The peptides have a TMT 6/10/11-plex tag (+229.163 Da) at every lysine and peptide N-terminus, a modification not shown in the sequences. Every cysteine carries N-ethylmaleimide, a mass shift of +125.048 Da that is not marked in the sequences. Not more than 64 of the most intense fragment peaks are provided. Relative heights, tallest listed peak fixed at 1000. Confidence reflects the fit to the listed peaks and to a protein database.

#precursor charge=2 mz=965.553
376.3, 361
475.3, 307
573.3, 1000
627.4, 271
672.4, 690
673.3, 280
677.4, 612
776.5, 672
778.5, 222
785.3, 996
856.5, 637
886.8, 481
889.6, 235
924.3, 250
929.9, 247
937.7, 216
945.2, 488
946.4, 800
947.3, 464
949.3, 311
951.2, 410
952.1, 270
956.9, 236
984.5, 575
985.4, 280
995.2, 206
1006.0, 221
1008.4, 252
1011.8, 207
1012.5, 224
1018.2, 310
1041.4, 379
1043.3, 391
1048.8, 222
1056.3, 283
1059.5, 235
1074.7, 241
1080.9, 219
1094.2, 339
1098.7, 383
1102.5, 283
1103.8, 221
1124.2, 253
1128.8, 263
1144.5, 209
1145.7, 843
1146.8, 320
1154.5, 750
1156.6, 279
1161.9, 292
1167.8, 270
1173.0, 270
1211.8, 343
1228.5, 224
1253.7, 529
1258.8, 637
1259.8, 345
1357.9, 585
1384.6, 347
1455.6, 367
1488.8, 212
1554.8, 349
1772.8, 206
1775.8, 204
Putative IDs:
#1 CDVIAQGIVMAVK (high, 99%)
Formula: C80[13C]8H150N18[15N]2O23S2
Calculated monoisotopic mass: 1929.0833 Da
Bond coverage: 11 of 12
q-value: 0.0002
Source protein: Succinate--CoA ligase [ADP-forming] subunit beta, mitochondrial (Sucla2, Q9Z2I9)
Taxon: Mus musculus
Observed mass: 1929.091 Da
Interpreted peaks:
- 376.3: y(1)
- 475.3: y(2)
- 573.3: b(2)
- 672.4: b(3)
- 673.3: b(3) isotope
- 677.4: y(4)
- 776.5: y(5)
- 785.3: b(4)
- 856.5: b(5)
- 889.6: y(6)
- 946.4: y(7)
- 947.3: y(7) isotope
- 956.9: parent-H2O++
- 984.5: b(6)
- 985.4: b(6) isotope
- 1041.4: b(7)
- 1074.7: y(8)
- 1128.8: y(9)-NH3
- 1145.7: y(9)
- 1146.8: y(9) isotope
- 1154.5: b(8)
- 1253.7: b(9)
- 1258.8: y(10)
- 1259.8: y(10) isotope
- 1357.9: y(11)
- 1384.6: b(10)
- 1554.8: b(12)

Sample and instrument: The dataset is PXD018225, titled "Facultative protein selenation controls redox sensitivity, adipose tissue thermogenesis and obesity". The sample was taken from Mus musculus. Proteolysis was carried out with trypsin. Acquisition details: instrument LTQ Orbitrap Velos, fragmentation CID. Low-resolution MS/MS; allow 0.5 m/z on fragment masses.